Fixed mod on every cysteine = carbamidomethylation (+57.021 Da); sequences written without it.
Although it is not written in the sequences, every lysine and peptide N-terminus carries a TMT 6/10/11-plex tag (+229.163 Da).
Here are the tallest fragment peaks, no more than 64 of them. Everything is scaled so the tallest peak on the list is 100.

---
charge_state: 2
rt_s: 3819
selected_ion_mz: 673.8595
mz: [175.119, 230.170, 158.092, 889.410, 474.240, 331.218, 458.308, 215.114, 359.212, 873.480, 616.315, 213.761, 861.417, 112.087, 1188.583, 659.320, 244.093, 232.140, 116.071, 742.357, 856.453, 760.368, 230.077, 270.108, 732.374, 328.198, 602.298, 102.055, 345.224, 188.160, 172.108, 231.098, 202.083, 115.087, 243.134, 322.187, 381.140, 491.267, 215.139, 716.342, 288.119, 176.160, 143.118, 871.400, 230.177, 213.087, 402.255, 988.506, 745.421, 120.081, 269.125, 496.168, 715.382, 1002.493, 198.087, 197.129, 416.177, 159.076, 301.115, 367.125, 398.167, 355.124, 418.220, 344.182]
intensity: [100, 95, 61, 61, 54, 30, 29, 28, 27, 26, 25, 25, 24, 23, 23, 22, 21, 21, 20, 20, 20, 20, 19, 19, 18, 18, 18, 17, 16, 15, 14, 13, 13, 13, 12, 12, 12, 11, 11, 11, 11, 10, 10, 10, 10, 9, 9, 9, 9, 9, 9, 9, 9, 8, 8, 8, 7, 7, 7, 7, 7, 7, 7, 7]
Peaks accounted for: 175.119 (y(1) +R); 232.140 (y(2) +G); 345.224 (y(3) +L); 458.308 (y(4) +I); 745.421 (y(7) +GTE); 873.480 (y(8) +Q); 988.506 (y(9) +D); 359.212 (b(1) +E); 474.240 (b(2) +D); 602.298 (b(3) +Q); 659.320 (b(4) +G); 760.368 (b(5) +T); 889.410 (b(6) +E); 1002.493 (b(7) +I); 158.092 (y(1)-NH3); 215.114 (y(2)-NH3); 328.198 (y(3)-NH3); 856.453 (y(8)-NH3); 742.357 (b(5)-H2O); 871.400 (b(6)-H2O); 331.218 (a(1)); 732.374 (a(5)); 861.417 (a(6)); 159.076 (int GT); 213.087 (int TE-H2O); 215.139 (int EI-CO); 231.098 (int TE); 243.134 (int EI); 244.093 (int DQ); 270.108 (int GTE-H2O); 288.119 (int GTE); 301.115 (int DQG); 344.182 (int TEI); 416.177 (int QGTE); 102.055 (immonium E); 112.087 (immonium R-NH3); 230.170 (cleaved tag)
Putative peptide: EDQGTEILGR
Estimated probability: 0.99
Modified residues: only the fixed ones
Formula: C53[13C]4H96N15[15N]O21
Calculated monoisotopic mass: 1345.7040 Da
Intensity explained: 73%
Bond coverage: 9 of 9
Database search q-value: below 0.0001
Protein's organism: Drosophila melanogaster
Precursor neutral mass: 1345.704 Da

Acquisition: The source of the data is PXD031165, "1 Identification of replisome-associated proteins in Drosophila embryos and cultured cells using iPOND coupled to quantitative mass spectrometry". Organism: Drosophila melanogaster. Conditions of this sample: material: whole embryos; time: 3-5 h after egg laying (post-MZT); extract: iPOND streptavidin pull-down of EdU-labelled nascent chromatin; multiplexed conditions: EdU pulse and thymidine chase replicates. Digestion: trypsin. Ions fragmented via HCD.